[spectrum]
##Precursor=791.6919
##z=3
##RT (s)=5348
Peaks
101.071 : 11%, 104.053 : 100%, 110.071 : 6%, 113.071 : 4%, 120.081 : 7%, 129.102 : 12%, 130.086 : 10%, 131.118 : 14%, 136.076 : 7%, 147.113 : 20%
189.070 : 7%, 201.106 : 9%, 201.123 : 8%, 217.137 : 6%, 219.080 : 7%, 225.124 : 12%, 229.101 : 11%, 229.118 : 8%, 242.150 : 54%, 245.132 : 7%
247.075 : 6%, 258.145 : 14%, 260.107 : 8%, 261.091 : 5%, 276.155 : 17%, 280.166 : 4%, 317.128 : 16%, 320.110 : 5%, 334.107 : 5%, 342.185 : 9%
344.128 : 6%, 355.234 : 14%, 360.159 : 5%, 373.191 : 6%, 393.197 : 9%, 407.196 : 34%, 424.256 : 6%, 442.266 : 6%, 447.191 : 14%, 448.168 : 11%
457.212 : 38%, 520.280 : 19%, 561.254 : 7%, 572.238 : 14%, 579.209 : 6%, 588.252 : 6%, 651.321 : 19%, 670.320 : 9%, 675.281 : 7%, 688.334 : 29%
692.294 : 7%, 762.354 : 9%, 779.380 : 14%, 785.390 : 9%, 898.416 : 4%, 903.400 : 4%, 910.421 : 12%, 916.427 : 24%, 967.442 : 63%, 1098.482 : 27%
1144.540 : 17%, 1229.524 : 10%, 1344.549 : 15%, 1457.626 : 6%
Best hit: LQLSMDPMLDMMGMQMLMEK
Match confidence: near certain
Modified residues: none; Molecular formula: C98H169N23O30S7; Calculated mass: 2372.0451 Da; Cleavages seen: 17 of 19; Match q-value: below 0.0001; Neutral mass: 2372.054 Da
Fragment matches: 104.05 [imm(M)] | 967.44 [y8] | 242.15 [b2] | 457.21 [internal-DPML] | 407.20 [y3] | 688.33 [b6] | 1098.48 [y9] | 916.43 [b8] | 147.11 [y1] | 520.28 [y4] | 651.32 [y5] | 1144.54 [b10] | 276.16 [y2] | 317.13 [internal-GMQ] | 1344.55 [y11] | 258.15 [y2-H2O] | 355.23 [b3] | 447.19 [internal-LSMD] | 779.38 [y6] | 910.42 [y7] | 225.12 [b2-NH3] | 129.10 [y1-H2O] | 448.17 [internal-MGMQ] | 101.07 [imm(Q)] | 229.10 [internal-PM] | 1229.52 [y10] | 130.09 [y1-NH3] | 762.35 [y6-NH3] | 342.19 [internal-PML] | 785.39 [b7] | 670.32 [b6-H2O] | 201.11 [internal-PM-CO] | 260.11 [internal-MQ] | 229.12 [internal-LD] | 201.12 [internal-LS] | 245.13 [internal-ML] | 189.07 [internal-MG] | 219.08 [internal-SM] | 373.19 [internal-QML] | 344.13 [internal-MDP] | 1457.63 [y12] | 424.26 [b4-H2O] | 442.27 [b4] | 247.08 [internal-MD] | 217.14 [internal-ML-CO] | 588.25 [internal-PMLDM] | 261.09 [internal-ME] | 360.16 [internal-MLD] | 334.11 [internal-SMD] | 320.11 [internal-MMG] | 898.42 [b8-H2O]

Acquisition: The proteins underwent trypsin digestion. How were the ions fragmented? By HCD.